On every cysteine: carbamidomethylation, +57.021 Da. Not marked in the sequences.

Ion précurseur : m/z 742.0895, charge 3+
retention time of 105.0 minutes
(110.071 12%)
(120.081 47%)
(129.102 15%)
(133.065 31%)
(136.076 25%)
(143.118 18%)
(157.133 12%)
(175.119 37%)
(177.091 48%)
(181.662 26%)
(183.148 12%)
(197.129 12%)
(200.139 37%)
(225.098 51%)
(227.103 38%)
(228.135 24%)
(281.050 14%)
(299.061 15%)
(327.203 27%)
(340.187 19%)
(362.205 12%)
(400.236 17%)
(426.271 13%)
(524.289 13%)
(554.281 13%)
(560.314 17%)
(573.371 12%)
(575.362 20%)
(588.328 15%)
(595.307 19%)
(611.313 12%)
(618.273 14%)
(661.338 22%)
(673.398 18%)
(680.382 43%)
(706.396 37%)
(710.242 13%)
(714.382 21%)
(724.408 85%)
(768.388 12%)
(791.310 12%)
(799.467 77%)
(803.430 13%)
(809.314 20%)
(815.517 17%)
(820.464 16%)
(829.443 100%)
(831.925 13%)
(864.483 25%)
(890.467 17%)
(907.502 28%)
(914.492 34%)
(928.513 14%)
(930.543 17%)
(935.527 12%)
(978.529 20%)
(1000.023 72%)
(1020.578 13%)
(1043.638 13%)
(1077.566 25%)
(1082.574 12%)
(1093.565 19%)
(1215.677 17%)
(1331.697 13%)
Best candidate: NIVVIGSGATAVTLVPALADSGAK (confidence 0.90)
PTMs: none
Formula: C98H170N26O32
Calculated mass: 2223.2474 Da
Precursor mass error: -0.3 ppm
Share of listed intensity explained: 17%
Protein's organism: Mycobacterium tuberculosis
Observed mass: 2223.247 Da
Fragment matches:
* 129.102 = y1-H2O
* 200.139 = a2
* 228.135 = b2
* 327.203 = b3
* 362.205 = y4
* 426.271 = b4
* 714.382 = y8-H2O
* 829.443 = y9
* 928.513 = y10

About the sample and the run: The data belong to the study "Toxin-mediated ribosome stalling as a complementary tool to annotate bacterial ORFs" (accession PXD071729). Source organism: Mycobacterium tuberculosis H37Rv. Protease used: trypsin. Spectra from Orbitrap Eclipse.